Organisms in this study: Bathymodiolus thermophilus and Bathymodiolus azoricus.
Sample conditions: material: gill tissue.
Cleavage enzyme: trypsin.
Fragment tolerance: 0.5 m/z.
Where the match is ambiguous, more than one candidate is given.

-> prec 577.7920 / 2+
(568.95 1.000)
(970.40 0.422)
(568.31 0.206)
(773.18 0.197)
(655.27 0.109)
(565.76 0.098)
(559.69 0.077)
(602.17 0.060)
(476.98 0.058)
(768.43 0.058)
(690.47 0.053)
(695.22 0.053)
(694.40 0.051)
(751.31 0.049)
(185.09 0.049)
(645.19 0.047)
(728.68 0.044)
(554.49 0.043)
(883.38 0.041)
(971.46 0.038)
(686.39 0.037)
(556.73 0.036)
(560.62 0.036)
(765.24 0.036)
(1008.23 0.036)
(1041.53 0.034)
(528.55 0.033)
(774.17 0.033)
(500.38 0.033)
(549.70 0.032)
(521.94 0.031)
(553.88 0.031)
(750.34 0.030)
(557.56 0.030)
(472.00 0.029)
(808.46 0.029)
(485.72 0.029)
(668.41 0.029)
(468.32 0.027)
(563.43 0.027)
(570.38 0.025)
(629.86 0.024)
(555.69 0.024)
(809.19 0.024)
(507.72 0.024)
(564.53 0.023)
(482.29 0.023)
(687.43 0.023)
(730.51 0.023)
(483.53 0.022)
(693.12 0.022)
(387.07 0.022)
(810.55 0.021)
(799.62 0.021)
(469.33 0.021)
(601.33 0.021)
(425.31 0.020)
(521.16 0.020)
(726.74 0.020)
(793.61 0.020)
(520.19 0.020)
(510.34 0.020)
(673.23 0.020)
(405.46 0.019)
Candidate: LASDLTEMFK
Est. probability: 0.99
PTMs: none | Formula: C51H83N11O17S | Share of listed intensity explained: 51% | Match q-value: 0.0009 | Residues the ladder does not order: M8-K10
Assignments:
b2	185.09
b4	387.07
y3	425.31
b5-18	482.29
y8^2+	485.72
b5	500.38
precursor-18^2+	568.95
b6	601.33
y5	655.27
y6-18	750.34
y6-17	751.31
y6	768.43
y7	883.38
y8	970.40
y8 iso1	971.46
y9	1041.53